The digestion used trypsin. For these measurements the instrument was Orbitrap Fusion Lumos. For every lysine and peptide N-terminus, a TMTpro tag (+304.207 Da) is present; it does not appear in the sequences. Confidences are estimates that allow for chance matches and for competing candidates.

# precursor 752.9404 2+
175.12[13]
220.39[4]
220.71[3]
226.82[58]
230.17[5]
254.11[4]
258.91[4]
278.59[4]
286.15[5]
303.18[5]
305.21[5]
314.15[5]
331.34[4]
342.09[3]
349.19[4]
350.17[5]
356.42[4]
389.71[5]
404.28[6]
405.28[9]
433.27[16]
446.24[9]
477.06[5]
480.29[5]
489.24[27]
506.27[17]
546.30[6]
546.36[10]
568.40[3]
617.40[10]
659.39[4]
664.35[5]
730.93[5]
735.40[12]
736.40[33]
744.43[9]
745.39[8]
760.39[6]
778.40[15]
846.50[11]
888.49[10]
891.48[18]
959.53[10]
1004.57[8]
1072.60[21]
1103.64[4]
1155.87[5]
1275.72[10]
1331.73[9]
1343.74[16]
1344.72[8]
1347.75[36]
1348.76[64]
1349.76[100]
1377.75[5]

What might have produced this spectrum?
QLATQLSGVQR 0.99

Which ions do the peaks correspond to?
175.12	y1
286.15	y2-NH3
303.18	y2
305.21	tag ion
405.28	a1
433.27	b1
546.30	y5
546.36	b2
617.40	b3
659.39	y6
744.43	precursor-NH3++
846.50	b5
888.49	y8
959.53	y9
1072.60	y10
1103.64	b8